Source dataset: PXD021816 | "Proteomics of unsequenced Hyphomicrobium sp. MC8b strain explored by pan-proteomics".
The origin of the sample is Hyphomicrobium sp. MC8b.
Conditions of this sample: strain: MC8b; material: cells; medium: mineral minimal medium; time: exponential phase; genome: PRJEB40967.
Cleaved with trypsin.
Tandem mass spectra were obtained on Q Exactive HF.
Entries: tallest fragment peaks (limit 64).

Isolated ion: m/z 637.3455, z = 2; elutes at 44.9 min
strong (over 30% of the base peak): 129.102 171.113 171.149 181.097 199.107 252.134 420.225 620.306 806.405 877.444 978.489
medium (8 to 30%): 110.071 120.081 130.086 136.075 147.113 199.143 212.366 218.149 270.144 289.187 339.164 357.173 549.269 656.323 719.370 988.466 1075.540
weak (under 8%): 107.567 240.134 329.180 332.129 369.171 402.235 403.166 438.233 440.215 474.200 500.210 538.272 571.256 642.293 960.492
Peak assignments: 147.113 [y(1) +K], 218.149 [y(2) +A], 289.187 [y(3) +A], 420.225 [y(4) +M], 549.269 [y(5) +E], 620.306 [y(6) +A], 719.370 [y(7) +V], 806.405 [y(8) +S], 877.444 [y(9) +A], 978.489 [y(10) +T], 1075.540 [y(11) +P], 538.272 [y(11)++], 199.143 [b(2) +VV], 129.102 [y(1)-H2O], 130.086 [y(1)-NH3], 171.149 [a(2)], 171.113 [int. VA], 181.097 [int. PT-H2O], 199.107 [int. PT], 252.134 [int. PTA-H2O], 270.144 [int. PTA], 329.180 [int. ASVA], 332.129 [int. AEM], 357.173 [int. PTAS], 403.166 [int. AEMA]
Proposed sequence: VVPTASVAEMAAK (prob. 0.99)
Chemical formula: C55H96N14O18S
Monoisotopic mass: 1272.6748 Da
Share of listed intensity explained: 84%
Bonds covered: 11 of 12
Source protein: Xaa-Pro dipeptidyl-peptidase-like domain-containing protein (SAMN04488557_0940, A0A1I7N0H1)